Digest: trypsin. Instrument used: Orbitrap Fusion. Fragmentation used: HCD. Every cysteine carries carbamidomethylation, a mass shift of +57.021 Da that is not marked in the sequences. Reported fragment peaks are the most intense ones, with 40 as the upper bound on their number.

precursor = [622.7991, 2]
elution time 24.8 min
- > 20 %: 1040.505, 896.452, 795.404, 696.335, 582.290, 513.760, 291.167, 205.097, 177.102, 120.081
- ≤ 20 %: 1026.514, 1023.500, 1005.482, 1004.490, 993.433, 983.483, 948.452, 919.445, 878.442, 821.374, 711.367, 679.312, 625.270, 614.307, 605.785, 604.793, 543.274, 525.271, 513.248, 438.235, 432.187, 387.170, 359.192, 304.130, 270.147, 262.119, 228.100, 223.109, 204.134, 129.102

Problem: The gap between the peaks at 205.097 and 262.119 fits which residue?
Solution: The gap comes to 57.022. The residue that fits is glycine (G), residue mass 57.021.

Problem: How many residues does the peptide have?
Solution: It contains 13 residues.

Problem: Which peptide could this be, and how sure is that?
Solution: GFGSTVNGSFSGK
Conf.: 0.99

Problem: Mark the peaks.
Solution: immonium F (120.081); y1-H2O (129.102); a2 (177.102); y2 (204.134); b2 (205.097); b3 (262.119); y3 (291.167); b5-H2O (432.187); y4 (438.235); y5 (525.271); y6 (582.290); y7-NH3 (679.312); y7 (696.335); y8 (795.404); y9-H2O (878.442); y9 (896.452); y10 (983.483); y11 (1040.505)

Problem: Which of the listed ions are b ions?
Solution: b2 and b3.

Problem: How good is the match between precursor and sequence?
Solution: The deviation from the calculated m/z of 622.7989 is +0.3 ppm.

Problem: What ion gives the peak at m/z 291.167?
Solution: The ion at m/z 291.167 is y3, corresponding to the last 3 residues (SGK), charge 1+.

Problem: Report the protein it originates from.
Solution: Aspartate-proton symporter (yveA2, A0A0D8FWT5), residues 124 to 136.